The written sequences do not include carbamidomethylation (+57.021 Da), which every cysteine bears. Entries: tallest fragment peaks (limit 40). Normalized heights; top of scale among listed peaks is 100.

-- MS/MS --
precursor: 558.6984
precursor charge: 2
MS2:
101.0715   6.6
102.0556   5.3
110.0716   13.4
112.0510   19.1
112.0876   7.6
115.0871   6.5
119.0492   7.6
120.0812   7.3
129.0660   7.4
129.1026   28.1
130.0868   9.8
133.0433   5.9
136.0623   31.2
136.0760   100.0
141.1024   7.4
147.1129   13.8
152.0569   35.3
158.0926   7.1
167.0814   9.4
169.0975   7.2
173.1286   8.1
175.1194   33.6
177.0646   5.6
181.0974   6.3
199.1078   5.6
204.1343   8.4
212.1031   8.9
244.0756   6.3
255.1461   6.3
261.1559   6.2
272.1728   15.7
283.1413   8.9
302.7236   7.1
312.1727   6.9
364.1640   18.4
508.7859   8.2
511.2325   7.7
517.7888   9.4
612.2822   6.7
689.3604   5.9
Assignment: YT(ph)CTFCGK
Estimated confidence: 95%
Formula: C44H66N11O17PS2
Calculated monoisotopic mass: 1115.3817 Da
Mass error: +0.5 ppm
Share of listed intensity explained: 39%
Bond coverage: 5 of 7
Observed mass: 1115.382 Da
Explained peaks:
147.1129	y1
204.1343	y2
364.1640	y3
511.2325	y4
612.2822	y5
129.1026	y1-H2O
130.0868	y1-NH3
120.0812	F immonium
133.0433	C(cam) immonium
136.0760	Y immonium

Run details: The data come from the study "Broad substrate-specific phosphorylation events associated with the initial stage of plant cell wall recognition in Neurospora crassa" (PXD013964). The specimen is from Neurospora crassa. Sample details: strain: FGSC 2489; genotype: wild type; medium: Vogel's salts, pre-grown on 2% sucrose; treatment: glucomannodextrins; dose: 2 mM; time: 2 minute; extract: IMAC phosphopeptide enrichment. Tandem mass spectra were obtained on Q Exactive.